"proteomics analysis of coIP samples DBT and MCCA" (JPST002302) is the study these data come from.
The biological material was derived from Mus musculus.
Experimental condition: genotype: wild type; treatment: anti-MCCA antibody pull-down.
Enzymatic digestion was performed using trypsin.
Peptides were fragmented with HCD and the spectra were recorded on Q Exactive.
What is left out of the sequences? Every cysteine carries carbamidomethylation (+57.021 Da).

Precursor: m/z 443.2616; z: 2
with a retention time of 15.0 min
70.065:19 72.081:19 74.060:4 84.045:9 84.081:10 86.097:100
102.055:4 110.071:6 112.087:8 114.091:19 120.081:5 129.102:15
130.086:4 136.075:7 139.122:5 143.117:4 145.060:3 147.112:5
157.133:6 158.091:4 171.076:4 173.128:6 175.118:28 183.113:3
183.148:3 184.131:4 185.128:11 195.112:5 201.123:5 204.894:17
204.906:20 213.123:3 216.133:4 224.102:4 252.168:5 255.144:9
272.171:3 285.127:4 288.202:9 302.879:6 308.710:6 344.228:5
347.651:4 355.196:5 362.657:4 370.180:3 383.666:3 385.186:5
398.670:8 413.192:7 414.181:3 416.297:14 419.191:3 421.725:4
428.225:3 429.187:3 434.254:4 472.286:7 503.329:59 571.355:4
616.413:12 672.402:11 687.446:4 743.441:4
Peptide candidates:
* (pyro)-QSALSKLR (confident)
Molecular formula: C38H68N12O12; Monoisotopic mass: 884.5080 Da; Precursor mass error: +0.8 ppm; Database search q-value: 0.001; Source protein: Methylcrotonoyl-CoA carboxylase subunit alpha, mitochondrial (Mccc1, Q99MR8); Precursor neutral mass: 884.509 Da; Order not shown by the fragments: Q1-S2
Fragment ions:
84.045  a1
84.081  immonium K-NH3
86.097  immonium L/I
112.087  immonium R-NH3
157.133  internal-AL-CO
158.091  y1-NH3
171.076  a2
173.128  internal-LS-CO
175.118  y1
183.113  internal-LS-H2O
185.128  internal-AL
201.123  internal-LS
216.133  internal-SK
252.168  y4²⁺
288.202  y2
308.710  y5²⁺
344.228  y6²⁺
416.297  y3
434.254  precursor-H2O²⁺
503.329  y4
616.413  y5
687.446  y6